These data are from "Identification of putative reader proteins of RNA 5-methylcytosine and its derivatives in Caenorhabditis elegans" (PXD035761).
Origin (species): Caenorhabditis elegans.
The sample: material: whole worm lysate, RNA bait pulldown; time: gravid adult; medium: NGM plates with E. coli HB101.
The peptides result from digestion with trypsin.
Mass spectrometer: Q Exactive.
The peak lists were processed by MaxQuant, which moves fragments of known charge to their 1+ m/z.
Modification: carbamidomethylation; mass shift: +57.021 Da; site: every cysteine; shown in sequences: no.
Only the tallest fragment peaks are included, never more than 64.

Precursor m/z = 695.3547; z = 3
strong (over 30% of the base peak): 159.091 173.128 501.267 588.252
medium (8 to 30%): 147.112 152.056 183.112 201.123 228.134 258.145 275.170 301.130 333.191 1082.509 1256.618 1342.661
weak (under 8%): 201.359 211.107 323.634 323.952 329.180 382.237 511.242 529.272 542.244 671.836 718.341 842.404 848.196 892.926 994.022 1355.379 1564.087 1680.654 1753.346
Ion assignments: 147.11 -> y1+, 159.09 -> Imm-W, 173.13 -> a2+, 183.11 -> b2-H2O+, 201.12 -> b2+, 228.13 -> int. NL, 258.15 -> b3+, 275.17 -> y2+, 301.13 -> int. WN, 329.18 -> b4+, 501.27 -> y4+, 671.84 -> y11++, 1082.51 -> y9+, 1342.66 -> y11+
Putative IDs: {"SLGAWNLFISEHIDPEQK": "90%"}
Modified residues: none
Molecular formula: C95H142N24O29
Monoisotopic mass: 2083.0375 Da
Mass error: +2.3 ppm
Share of listed intensity explained: 71%
Bonds covered: 8 of 17
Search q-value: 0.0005
Measured neutral mass: 2083.042 Da